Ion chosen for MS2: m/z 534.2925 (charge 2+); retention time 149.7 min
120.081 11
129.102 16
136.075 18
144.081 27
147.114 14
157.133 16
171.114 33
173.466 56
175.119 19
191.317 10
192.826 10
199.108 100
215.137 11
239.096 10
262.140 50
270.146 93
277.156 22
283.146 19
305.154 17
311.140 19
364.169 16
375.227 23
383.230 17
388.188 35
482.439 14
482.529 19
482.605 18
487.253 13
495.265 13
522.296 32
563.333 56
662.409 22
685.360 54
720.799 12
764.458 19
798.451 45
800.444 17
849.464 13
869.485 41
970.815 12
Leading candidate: [Formyl]-AVALYFIDK [85%]
Error: +0.5 ppm
Bonds covered: 7 of 8
What each peak is: 199.108 is b2, 270.146 is b3, 685.360 is y5, 262.140 is y2, 798.451 is y6, 869.485 is y7, 171.114 is a2, 522.296 is y4, 375.227 is y3, 277.156 is internal-LY, 283.146 is internal-YF-CO, 311.140 is internal-YF, 136.075 is immonium Y, 383.230 is b4, 129.102 is y1-H2O, 147.114 is y1, 495.265 is internal-ALYF, 120.081 is immonium F

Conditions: Sample origin: Homo sapiens. Enzyme: trypsin. Measurements were performed with Orbitrap Fusion as the instrument.